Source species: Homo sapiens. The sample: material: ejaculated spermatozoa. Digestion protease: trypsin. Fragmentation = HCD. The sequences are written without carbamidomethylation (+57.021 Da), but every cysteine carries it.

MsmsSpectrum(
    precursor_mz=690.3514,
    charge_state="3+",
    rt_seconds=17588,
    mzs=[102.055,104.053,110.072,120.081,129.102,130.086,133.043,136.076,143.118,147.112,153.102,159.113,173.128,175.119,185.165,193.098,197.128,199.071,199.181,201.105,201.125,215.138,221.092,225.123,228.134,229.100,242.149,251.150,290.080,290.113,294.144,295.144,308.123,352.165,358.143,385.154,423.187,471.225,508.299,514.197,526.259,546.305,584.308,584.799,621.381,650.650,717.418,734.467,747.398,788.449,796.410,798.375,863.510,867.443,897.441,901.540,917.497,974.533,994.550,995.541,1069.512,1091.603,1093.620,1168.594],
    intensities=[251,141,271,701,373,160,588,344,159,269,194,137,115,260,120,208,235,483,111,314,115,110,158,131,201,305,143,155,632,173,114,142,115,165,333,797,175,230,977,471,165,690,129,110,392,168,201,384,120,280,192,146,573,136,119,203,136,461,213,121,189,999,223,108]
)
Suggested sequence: (pyro)-QLCEFFGIPMEILPHVR (confidence 99%)
Modifications: cyclisation to pyroglutamate on the N-terminus
Monoisotopic mass: 2068.0274 Da
Precursor mass error: +2.4 ppm
Protein match: Glycerol kinase 3 (GK3, Q14409)
Location: 218-234
Protein's organism: Homo sapiens
Order not fixed by the main ion series: Q1-L2, F5-I8, P14-V16
Peak annotations:
- 102.06: Imm-E
- 104.05: Imm-M
- 110.07: Imm-H
- 120.08: Imm-F
- 133.04: Imm-C(cam)
- 175.12: y1
- 197.13: a2
- 201.11: internal PM-CO
- 225.12: b2
- 229.10: internal PM
- 290.08: internal CE
- 295.14: internal FF
- 352.17: internal FFG
- 358.14: internal PME
- 385.15: b3
- 471.23: internal IPME
- 508.30: y4
- 514.20: b4
- 546.31: y9++
- 584.31: internal PMEIL
- 621.38: y5
- 734.47: y6
- 863.51: y7
- 994.55: y8
- 1091.60: y9